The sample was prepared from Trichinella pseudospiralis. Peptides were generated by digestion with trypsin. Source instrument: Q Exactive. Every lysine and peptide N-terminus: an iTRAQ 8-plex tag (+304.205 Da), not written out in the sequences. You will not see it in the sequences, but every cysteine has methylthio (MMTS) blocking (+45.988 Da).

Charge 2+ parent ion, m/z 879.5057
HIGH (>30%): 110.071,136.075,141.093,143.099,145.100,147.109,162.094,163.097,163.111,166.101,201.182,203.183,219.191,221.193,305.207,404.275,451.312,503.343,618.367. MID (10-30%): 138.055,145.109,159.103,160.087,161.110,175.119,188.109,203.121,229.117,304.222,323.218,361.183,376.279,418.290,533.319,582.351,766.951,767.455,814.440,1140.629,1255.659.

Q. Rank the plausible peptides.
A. VVN(deam)VQVTMMK - 99%

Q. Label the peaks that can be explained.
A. cleaved tag (305.207); a1 (376.279); b1 (404.275); y1 (451.312); b2 (503.343); y2 (582.351); b3 (618.367); y4 (814.440); y7 (1140.629); y8 (1255.659)

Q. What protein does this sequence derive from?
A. Protein piccolo (Pclo, A0A0V1JVA6), residues 506 to 515 (shared; other genes: 3).

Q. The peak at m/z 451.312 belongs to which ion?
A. What appears at m/z 451.312 is y1, namely the last residue (K), charge 1+.

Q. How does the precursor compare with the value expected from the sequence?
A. Calculated m/z 879.5093 implies an error of -4.1 ppm.

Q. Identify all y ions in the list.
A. y1, y2, y4, y7 and y8.